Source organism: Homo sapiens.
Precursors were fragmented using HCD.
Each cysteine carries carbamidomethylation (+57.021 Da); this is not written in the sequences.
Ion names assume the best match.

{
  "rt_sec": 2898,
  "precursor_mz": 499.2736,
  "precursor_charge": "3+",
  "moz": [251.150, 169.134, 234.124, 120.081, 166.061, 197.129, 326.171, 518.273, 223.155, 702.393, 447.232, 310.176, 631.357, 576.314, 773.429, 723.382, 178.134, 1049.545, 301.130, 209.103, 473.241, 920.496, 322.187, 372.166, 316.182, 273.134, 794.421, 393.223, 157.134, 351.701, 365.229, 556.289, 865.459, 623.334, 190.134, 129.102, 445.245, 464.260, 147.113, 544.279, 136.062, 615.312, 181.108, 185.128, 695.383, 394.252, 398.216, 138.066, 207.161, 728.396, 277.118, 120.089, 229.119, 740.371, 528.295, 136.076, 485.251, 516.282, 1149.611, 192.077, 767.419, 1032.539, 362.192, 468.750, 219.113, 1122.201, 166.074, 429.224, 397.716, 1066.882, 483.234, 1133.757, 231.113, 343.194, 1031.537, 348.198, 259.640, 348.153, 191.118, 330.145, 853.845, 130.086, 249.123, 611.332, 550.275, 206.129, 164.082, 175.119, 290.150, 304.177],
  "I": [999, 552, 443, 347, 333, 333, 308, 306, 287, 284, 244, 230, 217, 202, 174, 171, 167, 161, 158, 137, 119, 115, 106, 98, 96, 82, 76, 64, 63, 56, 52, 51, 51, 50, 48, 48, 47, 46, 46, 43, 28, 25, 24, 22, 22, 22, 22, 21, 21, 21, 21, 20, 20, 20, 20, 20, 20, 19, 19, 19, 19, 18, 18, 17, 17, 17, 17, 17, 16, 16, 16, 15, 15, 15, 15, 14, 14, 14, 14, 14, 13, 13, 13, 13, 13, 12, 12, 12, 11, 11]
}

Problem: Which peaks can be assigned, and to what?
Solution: 147.11 y1+, 310.18 y2+, 447.23 y3+, 518.27 y4+, 259.64 y4++, 631.36 y5+, 316.18 y5++, 702.39 y6+, 351.70 y6++, 773.43 y7+, 920.50 y8+, 1049.55 y9+, 623.33 y11++, 251.15 b2+, 348.20 b3+, 576.31 b5+, 723.38 b6+, 362.19 b6++, 794.42 b7+, 397.72 b7++, 865.46 b8+, 129.10 y1-H2O+, 130.09 y1-NH3+, 429.22 y3-H2O+, 1031.54 y9-H2O+, 516.28 b10-H2O++, 223.16 a2+, 695.38 a6+, 157.13 internal-AL-CO, 169.13 internal-PV-CO, 181.11 internal-AH-CO, 185.13 internal-AL, 191.12 internal-FA-CO, 197.13 internal-PV, 209.10 internal-AH, 219.11 internal-FA, 229.12 internal-VE, 249.12 internal-EF-CO, 273.13 internal-HY-CO, 277.12 internal-EF, 290.15 internal-FAA, 301.13 internal-HY, 322.19 internal-LAH, 326.17 internal-PVE, 330.15 internal-EFA-H2O, 348.15 internal-EFA, 372.17 internal-AHY, 393.22 internal-ALAH, 473.24 internal-PVEF, 485.25 internal-LAHY, 544.28 internal-PVEFA, 615.31 internal-PVEFAA, 120.08 imm F, 136.08 imm Y, 1032.54 y9-H2O+ iso1

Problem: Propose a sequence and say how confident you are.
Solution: LHPVEFAALAHYK
Assignment confidence: 0.99

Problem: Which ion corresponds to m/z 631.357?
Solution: The signal at m/z 631.357 is annotated y5+: the last 5 residues (LAHYK), charge 1+.

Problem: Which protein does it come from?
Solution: Protein adenylyltransferase FICD (FICD, Q9BVA6), residues 346 to 358.